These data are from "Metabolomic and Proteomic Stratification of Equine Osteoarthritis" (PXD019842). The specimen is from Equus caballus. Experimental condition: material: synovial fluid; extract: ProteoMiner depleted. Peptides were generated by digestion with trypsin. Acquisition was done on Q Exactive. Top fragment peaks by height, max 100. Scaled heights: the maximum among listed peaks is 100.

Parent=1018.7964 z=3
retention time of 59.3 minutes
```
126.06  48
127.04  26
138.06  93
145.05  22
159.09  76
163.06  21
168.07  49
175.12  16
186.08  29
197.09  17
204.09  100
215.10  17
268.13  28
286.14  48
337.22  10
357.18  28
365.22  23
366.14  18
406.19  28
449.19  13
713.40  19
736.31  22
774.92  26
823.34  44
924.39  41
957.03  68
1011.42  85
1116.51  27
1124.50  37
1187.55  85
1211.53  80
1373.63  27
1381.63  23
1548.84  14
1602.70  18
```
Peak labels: 159.09 [immonium W], 175.12 [y1], 197.09 [b2-18], 215.10 [b2], 268.13 [b3-18], 286.14 [b3], 357.18 [b4], 406.19 [y3], 713.40 [b7], 736.31 [y6], 823.34 [y7], 924.39 [y8], 1011.42 [y9], 1116.51 [b10], 1124.50 [y10], 1187.55 [b11], 1211.53 [y11], 1373.63 [b12], 1381.63 [y13], 1602.70 [b14]
Best hit: (+42.01)-ATAASLRDC(+57.02)QAWNDAGLSLSTSSNEAC(+57.02)R 99%
Mods: acetylation on the N-terminus, carbamidomethylation on C9 and carbamidomethylation on C27 | Molecular formula: C122H196N40O48S2 | Error: +3.5 ppm | Explained intensity: 58% | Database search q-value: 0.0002 | Taxon: Equus caballus